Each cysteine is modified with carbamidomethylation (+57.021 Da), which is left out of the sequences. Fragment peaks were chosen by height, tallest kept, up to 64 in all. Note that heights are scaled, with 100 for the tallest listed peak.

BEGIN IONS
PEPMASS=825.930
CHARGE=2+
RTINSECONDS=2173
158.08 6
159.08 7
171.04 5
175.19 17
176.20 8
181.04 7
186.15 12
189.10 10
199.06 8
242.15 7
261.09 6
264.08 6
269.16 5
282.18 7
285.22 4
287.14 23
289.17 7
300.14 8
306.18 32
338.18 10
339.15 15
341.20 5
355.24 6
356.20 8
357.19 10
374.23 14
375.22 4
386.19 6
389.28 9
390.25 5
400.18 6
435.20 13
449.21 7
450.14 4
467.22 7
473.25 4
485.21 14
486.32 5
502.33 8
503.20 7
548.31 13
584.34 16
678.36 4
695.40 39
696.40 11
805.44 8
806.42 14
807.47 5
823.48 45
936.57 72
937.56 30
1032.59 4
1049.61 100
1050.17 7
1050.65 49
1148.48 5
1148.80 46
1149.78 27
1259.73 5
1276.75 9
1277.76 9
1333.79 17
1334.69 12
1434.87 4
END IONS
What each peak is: 175.19 is y1 +R | 306.18 is y2 +M | 435.20 is y3 +E | 548.31 is y4 +L | 695.40 is y5 +F | 823.48 is y6 +Q | 936.57 is y7 +L | 1049.61 is y8 +L | 1148.80 is y9 +V | 1276.75 is y10 +Q | 1333.79 is y11 +G | 1434.87 is y12 +T | 375.22 is b4 | 158.08 is y1-NH3 | 289.17 is y2-NH3 | 678.36 is y5-NH3 | 805.44 is y6-H2O | 806.42 is y6-NH3 | 1032.59 is y8-NH3 | 1259.73 is y10-NH3 | 199.06 is b2-H2O | 300.14 is b3-H2O | 357.19 is b4-H2O | 485.21 is b5-H2O | 584.34 is b6-H2O | 189.10 is a2 | 696.40 is y5 isotope | 807.47 is y6-NH3 isotope | 937.56 is y7 isotope | 1149.78 is y9 isotope | 1277.76 is y10 isotope | 1334.69 is y11 isotope
Shortlist:
* ESTGQVLLQFLEMR: confident
Modifications: none; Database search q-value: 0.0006; Neutral mass: 1649.845 Da; Residues whose order the peaks leave open: E1-S2

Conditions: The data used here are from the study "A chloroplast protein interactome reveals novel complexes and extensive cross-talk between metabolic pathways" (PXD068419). The origin of the sample is Chlamydomonas reinhardtii. Sample details: material: cells; genotype: expressing Venus-3xFLAG-tagged chloroplast protein; treatment: anti-FLAG affinity purification; medium: TP medium, air bubbling, 150 umol photons m-2 s-1 light; extract: FLAG pull-down eluate, in-gel tryptic digest. Digest: trypsin. Measurements were performed with Orbitrap Fusion Lumos as the instrument. Fragment m/z values are accurate only to about 0.5.